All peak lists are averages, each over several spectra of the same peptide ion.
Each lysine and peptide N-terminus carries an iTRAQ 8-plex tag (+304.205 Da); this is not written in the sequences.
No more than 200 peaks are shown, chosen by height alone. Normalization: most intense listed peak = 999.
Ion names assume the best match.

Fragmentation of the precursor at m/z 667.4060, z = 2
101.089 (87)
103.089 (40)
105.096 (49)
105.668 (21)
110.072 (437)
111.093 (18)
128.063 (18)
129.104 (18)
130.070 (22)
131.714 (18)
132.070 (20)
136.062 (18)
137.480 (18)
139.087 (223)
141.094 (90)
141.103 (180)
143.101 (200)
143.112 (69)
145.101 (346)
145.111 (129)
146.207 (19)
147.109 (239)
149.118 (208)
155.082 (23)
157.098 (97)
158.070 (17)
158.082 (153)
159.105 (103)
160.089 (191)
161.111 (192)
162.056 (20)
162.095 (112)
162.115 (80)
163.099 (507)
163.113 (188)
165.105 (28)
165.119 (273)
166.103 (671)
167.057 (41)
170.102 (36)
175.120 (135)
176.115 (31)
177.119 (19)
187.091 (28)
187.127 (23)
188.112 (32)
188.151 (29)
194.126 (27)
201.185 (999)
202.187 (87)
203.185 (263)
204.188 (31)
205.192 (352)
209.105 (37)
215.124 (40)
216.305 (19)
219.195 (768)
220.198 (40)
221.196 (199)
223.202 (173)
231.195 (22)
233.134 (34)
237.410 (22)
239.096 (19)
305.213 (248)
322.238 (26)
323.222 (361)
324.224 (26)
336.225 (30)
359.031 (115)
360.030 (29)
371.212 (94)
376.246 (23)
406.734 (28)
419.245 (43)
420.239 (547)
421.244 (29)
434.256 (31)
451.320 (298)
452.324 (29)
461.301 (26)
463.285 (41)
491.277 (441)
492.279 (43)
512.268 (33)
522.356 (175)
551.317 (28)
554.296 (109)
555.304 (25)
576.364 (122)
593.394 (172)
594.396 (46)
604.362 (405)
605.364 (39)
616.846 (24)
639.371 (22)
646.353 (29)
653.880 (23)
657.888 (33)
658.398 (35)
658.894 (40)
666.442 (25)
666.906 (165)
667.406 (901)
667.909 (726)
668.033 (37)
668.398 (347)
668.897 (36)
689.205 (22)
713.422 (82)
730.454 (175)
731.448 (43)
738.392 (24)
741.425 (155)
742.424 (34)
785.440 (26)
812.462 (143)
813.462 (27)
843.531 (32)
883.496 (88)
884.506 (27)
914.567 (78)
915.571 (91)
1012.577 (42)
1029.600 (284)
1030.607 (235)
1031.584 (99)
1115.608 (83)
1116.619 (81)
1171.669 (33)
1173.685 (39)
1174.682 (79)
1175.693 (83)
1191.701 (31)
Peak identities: 451.320 y1+; 522.356 y2+; 593.394 y3+; 730.454 y4+; 843.531 y5+; 914.567 y6+; 420.239 b1+; 491.277 b2+; 604.362 b3+; 741.425 b4+; 371.212 b4++; 812.462 b5+; 406.734 b5++; 883.496 b6+; 713.422 y4-NH3+; 463.285 a2+; 576.364 a3+; 658.398 prec-H2O++; 658.894 prec-NH3++; 667.406 prec++; 110.072 immonium H; 305.213 intact tag; 421.244 b1+ 13C; 452.324 y1+ 13C; 492.279 b2+ 13C; 594.396 y3+ 13C; 605.364 b3+ 13C; 667.909 prec++ 13C; 731.448 y4+ 13C; 742.424 b4+ 13C; 813.462 b5+ 13C; 884.506 b6+ 13C
Possible peptides: {"DAIHAAK": 0.99}
Mods: only the fixed ones; Molecular formula: C45[13C]14H100N16[15N]2O16; Calculated mass: 1332.7975 Da

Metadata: Species: Escherichia coli. The experiment used HCD for fragmentation.